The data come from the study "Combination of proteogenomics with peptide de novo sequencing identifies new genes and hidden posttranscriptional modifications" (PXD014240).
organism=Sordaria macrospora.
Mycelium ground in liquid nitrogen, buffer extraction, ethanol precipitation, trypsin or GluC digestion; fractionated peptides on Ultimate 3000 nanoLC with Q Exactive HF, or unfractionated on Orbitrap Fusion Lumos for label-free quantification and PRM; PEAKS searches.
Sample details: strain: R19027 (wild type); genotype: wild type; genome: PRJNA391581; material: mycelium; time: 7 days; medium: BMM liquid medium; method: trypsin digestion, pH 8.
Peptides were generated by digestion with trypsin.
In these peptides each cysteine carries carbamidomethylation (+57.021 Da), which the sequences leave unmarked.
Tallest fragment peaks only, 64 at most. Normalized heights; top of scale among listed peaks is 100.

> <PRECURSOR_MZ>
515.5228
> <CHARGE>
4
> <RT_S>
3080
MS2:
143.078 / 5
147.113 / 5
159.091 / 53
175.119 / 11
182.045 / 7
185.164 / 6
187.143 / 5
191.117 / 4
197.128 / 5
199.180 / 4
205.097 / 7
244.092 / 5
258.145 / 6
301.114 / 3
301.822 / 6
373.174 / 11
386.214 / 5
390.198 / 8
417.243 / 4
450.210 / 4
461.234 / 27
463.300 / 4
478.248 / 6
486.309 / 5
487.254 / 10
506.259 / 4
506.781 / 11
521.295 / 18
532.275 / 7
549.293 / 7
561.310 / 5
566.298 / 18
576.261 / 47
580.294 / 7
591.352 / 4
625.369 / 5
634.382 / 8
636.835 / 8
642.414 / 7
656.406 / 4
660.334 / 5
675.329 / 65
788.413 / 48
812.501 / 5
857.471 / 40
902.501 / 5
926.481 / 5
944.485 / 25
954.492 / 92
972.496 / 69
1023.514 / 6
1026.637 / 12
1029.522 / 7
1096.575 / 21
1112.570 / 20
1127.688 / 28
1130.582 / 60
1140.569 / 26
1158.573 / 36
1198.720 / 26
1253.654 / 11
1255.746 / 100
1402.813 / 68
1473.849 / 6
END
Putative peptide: RLNHIN(-nh3)GPSWLIVDANEK
Confidence: 70%
Next best: -
Measured neutral mass: 2058.062 Da
Fragment annotation:
y1+	147.113
immonium W	159.091
int NE	244.092
y2-H2O+	258.145
int DAN	301.114
y3-NH3+	373.174
y3+	390.198
y4+	461.234
b4+	521.295
y5+	576.261
b5+	634.382
y6+	675.329
b7+	788.413
b9-H2O+	954.492
b9+	972.496
a10+	1130.582
b10-H2O+	1140.569
b10+	1158.573
b11-H2O+	1253.654